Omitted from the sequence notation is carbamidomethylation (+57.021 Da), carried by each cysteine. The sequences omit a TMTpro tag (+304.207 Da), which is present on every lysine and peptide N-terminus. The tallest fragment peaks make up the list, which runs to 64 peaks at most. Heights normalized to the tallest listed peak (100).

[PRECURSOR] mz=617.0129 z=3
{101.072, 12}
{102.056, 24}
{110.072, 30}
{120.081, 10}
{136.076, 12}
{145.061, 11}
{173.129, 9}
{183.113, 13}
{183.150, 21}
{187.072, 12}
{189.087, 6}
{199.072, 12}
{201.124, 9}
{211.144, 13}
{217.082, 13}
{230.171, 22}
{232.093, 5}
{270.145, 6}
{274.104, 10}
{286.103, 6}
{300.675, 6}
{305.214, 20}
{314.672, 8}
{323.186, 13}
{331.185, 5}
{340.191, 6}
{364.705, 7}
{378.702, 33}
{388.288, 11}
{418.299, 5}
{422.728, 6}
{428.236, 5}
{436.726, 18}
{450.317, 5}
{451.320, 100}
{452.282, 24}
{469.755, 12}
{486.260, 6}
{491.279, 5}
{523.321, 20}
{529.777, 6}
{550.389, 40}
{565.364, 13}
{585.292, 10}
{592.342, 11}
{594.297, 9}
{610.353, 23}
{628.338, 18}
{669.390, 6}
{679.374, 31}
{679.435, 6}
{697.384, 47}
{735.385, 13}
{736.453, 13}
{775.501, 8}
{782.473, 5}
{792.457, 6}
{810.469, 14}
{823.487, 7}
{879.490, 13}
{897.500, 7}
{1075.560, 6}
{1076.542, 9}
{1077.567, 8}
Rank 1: FASSLSESGEVK
Assignment confidence: 99%
Lower-ranked matches: nothing close
Modifications: only the fixed ones
Elemental formula: C69[13C]14H135N15[15N]4O27
Calculated monoisotopic mass: 1848.0126 Da
Precursor error: +2.3 ppm
Share of listed intensity explained: 58%
Cleavages seen: 11 of 11
Peak annotations:
{101.072, 12} ?
{102.056, 24} imm(E)
{110.072, 30} ?
{120.081, 10} imm(F)
{136.076, 12} ?
{145.061, 11} internal SG
{173.129, 9} internal SL-CO
{183.113, 13} internal SL-H2O
{183.150, 21} ?
{187.072, 12} internal GE
{189.087, 6} internal SE-CO
{199.072, 12} internal SE-H2O
{201.124, 9} internal SL
{211.144, 13} ?
{217.082, 13} internal SE
{230.171, 22} ?
{232.093, 5} ?
{270.145, 6} ?
{274.104, 10} internal ESG
{286.103, 6} ?
{300.675, 6} ?
{305.214, 20} whole tag
{314.672, 8} ?
{323.186, 13} ?
{331.185, 5} ?
{340.191, 6} ?
{364.705, 7} ?
{378.702, 33} ?
{388.288, 11} ?
{418.299, 5} ?
{422.728, 6} ?
{428.236, 5} ?
{436.726, 18} ?
{450.317, 5} ?
{451.320, 100} y1
{452.282, 24} b1
{469.755, 12} ?
{486.260, 6} ?
{491.279, 5} ?
{523.321, 20} b2
{529.777, 6} ?
{550.389, 40} y2
{565.364, 13} ?
{585.292, 10} ?
{592.342, 11} b3-H2O
{594.297, 9} ?
{610.353, 23} b3
{628.338, 18} ?
{669.390, 6} a4
{679.374, 31} b4-H2O
{679.435, 6} y3
{697.384, 47} b4
{735.385, 13} ?
{736.453, 13} y4
{775.501, 8} ?
{782.473, 5} a5
{792.457, 6} b5-H2O
{810.469, 14} b5
{823.487, 7} y5
{879.490, 13} b6-H2O
{897.500, 7} b6
{1075.560, 6} ?
{1076.542, 9} ?
{1077.567, 8} ?

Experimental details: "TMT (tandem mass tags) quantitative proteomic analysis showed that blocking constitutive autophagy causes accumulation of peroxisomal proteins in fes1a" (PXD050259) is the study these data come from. The sample under study is from Arabidopsis thaliana. Recorded for this sample: material: seedlings; medium: MS solid medium. Proteolytic enzyme: trypsin. Fragmentation by HCD; spectra measured on Q Exactive HF.